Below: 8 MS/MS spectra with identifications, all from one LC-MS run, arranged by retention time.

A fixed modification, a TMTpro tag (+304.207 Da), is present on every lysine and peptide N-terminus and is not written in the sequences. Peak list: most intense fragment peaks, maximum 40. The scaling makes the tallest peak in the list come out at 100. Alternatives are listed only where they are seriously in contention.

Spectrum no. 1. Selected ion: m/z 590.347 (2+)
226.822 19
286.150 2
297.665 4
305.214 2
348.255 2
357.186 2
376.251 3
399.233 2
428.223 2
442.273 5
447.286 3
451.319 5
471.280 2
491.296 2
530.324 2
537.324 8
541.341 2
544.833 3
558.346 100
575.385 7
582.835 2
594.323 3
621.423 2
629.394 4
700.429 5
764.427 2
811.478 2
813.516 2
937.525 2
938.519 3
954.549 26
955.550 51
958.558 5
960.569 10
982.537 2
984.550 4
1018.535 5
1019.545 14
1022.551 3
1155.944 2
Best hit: AAM[Oxidation]VALQR
Posterior probability: 0.90
Molecular formula: C44[13C]7H91N13[15N]2O14S
Monoisotopic mass: 1178.6766 Da
Observed mass: 1178.679 Da
Order not shown by the fragments: V4-A5, L6-R8
Assigned peaks: 286.15 (y2-17), 305.21 (tag ion), 348.26 (a1), 376.25 (b1), 399.23 (y3-17), 447.29 (b2), 530.32 (b3-64), 558.35 (precursor-64(2+)), 594.32 (b3), 629.39 (b4-64), 700.43 (b5-64), 764.43 (b5), 813.52 (b6-64)

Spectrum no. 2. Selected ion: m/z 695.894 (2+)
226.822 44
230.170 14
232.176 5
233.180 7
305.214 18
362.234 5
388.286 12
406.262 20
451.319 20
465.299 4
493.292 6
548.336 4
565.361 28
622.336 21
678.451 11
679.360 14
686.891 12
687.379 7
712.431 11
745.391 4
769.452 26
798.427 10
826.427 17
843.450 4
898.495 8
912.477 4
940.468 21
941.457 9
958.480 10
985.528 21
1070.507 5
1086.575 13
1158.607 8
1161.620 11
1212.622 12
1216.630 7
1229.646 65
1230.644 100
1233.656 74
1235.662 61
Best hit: TSEGFNK
Posterior probability: 0.99
Molecular formula: C49[13C]14H101N11[15N]4O19
Monoisotopic mass: 1389.7749 Da
Observed mass: 1389.773 Da
Order not shown by the fragments: none
Assigned peaks: 305.21 (tag ion), 406.26 (b1), 451.32 (y1), 465.30 (a2), 493.29 (b2), 548.34 (y2-17), 565.36 (y2), 622.34 (b3), 679.36 (b4), 686.89 (precursor-18(2+)), 687.38 (precursor-17(2+)), 712.43 (y3), 769.45 (y4), 798.43 (a5), 826.43 (b5), 898.50 (y5), 912.48 (a6), 940.47 (b6), 985.53 (y6)

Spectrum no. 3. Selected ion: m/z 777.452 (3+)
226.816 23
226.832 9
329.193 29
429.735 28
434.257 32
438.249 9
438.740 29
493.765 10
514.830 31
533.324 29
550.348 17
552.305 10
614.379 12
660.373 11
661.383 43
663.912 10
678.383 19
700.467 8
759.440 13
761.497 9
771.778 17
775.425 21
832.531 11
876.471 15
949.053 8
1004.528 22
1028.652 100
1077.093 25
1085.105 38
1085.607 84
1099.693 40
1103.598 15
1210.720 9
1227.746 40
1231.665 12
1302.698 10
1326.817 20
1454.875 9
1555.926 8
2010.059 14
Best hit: EVQNTQVQAPVAKPGR
Posterior probability: 0.99
Molecular formula: C89[13C]14H174N26[15N]4O30
Monoisotopic mass: 2329.3363 Da
Observed mass: 2329.334 Da
Order not shown by the fragments: P10-V11, P14-R16
Assigned peaks: 329.19 (y3), 434.26 (b1), 514.83 (y7(2+)), 533.32 (b2), 550.35 (y8(2+)), 614.38 (y9(2+)), 661.38 (b3), 663.91 (y10(2+)), 700.47 (int. PVAK), 761.50 (y4), 771.78 (precursor-17(3+)), 775.43 (b4), 832.53 (y5), 876.47 (b5), 949.05 (y15(2+)), 1004.53 (b6), 1028.65 (y7), 1099.69 (y8), 1103.60 (b7), 1210.72 (y9-17), 1227.75 (y9), 1231.67 (b8), 1302.70 (b9), 1326.82 (y10), 1454.88 (y11), 1555.93 (y12)

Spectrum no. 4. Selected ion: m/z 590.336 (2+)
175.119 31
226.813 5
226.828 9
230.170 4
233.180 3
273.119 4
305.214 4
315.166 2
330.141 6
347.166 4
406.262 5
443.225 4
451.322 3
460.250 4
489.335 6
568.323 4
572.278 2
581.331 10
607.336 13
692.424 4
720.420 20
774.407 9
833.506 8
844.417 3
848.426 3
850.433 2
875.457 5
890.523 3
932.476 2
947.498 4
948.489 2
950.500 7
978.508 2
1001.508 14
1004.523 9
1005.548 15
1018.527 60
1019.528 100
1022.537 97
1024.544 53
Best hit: TGGSLLGDR
Posterior probability: 0.99
Molecular formula: C43[13C]7H87N13[15N]2O17
Monoisotopic mass: 1178.6580 Da
Observed mass: 1178.657 Da
Order not shown by the fragments: G2-S4
Assigned peaks: 175.12 (y1), 273.12 (y2-17), 305.21 (tag ion), 315.17 (int. GGSL), 330.14 (y3-17), 347.17 (y3), 406.26 (b1), 443.23 (y4-17), 460.25 (y4), 581.33 (precursor-18(2+)), 607.34 (b4), 692.42 (a5), 720.42 (b5), 774.41 (y8), 833.51 (b6), 890.52 (b7), 1005.55 (b8)

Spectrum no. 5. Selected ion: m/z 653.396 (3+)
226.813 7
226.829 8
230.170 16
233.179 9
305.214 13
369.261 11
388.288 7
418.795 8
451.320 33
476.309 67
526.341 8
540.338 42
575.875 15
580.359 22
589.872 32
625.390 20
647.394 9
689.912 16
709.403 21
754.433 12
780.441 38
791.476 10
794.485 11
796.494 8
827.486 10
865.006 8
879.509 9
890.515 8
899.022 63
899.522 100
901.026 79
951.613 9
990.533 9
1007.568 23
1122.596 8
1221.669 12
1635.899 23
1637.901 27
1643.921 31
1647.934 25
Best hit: KVDQVAEEK
Posterior probability: 0.99
Molecular formula: C68[13C]21H151N15[15N]6O26
Monoisotopic mass: 1957.1666 Da
Observed mass: 1957.166 Da
Order not shown by the fragments: none
Assigned peaks: 305.21 (tag ion), 369.26 (b1(2+)), 418.80 (b2(2+)), 451.32 (y1), 476.31 (b3(2+)), 540.34 (b4(2+)), 580.36 (y2), 589.87 (b5(2+)), 625.39 (b6(2+)), 647.39 (precursor-18(3+)), 689.91 (b7(2+)), 709.40 (y3), 754.43 (b8(2+)), 780.44 (y4), 879.51 (y5), 951.61 (b3), 990.53 (y6-17), 1007.57 (y6), 1122.60 (y7), 1221.67 (y8)

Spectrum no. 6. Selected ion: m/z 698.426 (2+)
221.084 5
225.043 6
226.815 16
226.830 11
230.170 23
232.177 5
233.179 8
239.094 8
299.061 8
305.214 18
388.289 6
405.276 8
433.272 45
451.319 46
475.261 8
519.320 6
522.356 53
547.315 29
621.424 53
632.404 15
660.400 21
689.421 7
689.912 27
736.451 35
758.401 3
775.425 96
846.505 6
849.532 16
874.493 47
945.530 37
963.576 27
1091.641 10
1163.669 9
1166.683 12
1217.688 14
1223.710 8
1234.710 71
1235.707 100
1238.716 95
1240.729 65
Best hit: QNLDVAK
Posterior probability: 0.99
Molecular formula: C49[13C]14H108N12[15N]4O18
Monoisotopic mass: 1394.8379 Da
Observed mass: 1394.837 Da
Order not shown by the fragments: none
Assigned peaks: 305.21 (tag ion), 405.28 (a1), 433.27 (b1), 451.32 (y1), 519.32 (a2), 522.36 (y2), 547.32 (b2), 621.42 (y3), 632.40 (a3), 660.40 (b3), 689.42 (precursor-18(2+)), 689.91 (precursor-17(2+)), 736.45 (y4), 758.40 (b4-17), 775.43 (b4), 849.53 (y5), 874.49 (b5), 945.53 (b6), 963.58 (y6)

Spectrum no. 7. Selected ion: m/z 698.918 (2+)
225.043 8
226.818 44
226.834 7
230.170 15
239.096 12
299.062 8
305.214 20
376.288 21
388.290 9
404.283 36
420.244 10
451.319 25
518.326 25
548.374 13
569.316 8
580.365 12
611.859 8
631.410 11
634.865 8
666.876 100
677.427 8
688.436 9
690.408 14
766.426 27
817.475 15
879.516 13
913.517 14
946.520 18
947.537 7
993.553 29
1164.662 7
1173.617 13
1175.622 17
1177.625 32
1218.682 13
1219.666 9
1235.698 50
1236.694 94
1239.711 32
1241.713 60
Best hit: VNLGEEK
Posterior probability: 0.99
Molecular formula: C49[13C]14H107N11[15N]4O19
Monoisotopic mass: 1395.8219 Da
Observed mass: 1395.821 Da
Order not shown by the fragments: none
Assigned peaks: 305.21 (tag ion), 376.29 (a1), 404.28 (b1), 451.32 (y1), 518.33 (b2), 580.37 (y2), 631.41 (b3), 688.44 (b4), 690.41 (precursor-17(2+)), 766.43 (y4), 817.48 (b5), 879.52 (y5), 946.52 (b6), 993.55 (y6)

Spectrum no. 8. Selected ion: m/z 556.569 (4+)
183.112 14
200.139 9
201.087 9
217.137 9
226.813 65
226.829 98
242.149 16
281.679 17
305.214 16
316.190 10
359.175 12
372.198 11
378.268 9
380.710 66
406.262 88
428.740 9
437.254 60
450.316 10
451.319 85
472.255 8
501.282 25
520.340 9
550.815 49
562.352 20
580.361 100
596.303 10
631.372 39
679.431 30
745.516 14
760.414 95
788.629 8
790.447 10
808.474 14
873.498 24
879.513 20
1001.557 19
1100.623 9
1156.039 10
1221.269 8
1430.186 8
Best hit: TPQELQVMIAEVEK
Posterior probability: 0.99
Molecular formula: C86[13C]14H169N19[15N]4O30S
Monoisotopic mass: 2222.2478 Da
Observed mass: 2222.247 Da
Order not shown by the fragments: P2-Q3, M8-I9
Assigned peaks: 201.09 (int. AE), 242.15 (int. LQ), 281.68 (y2-18(2+)), 305.21 (tag ion), 359.18 (int. QVM), 378.27 (a1), 406.26 (b1), 451.32 (y1), 472.26 (int. LQVM), 562.35 (y2-18), 580.36 (y2), 596.30 (int. PQELQ), 631.37 (b3), 679.43 (y3), 760.41 (b4), 808.47 (y4), 873.50 (b5), 879.51 (y5), 1001.56 (b6), 1100.62 (b7)

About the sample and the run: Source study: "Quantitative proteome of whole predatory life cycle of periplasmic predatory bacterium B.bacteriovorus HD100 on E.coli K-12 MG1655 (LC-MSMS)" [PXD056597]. Source organism: Bdellovibrio bacteriovorus HD100. Conditions of this sample: strain: HD100 and K-12 MG1655; material: cell pellet; genotype: wild type; medium: Ca/HEPES buffer. Protein cleavage by trypsin. Recorded on Orbitrap Fusion Lumos.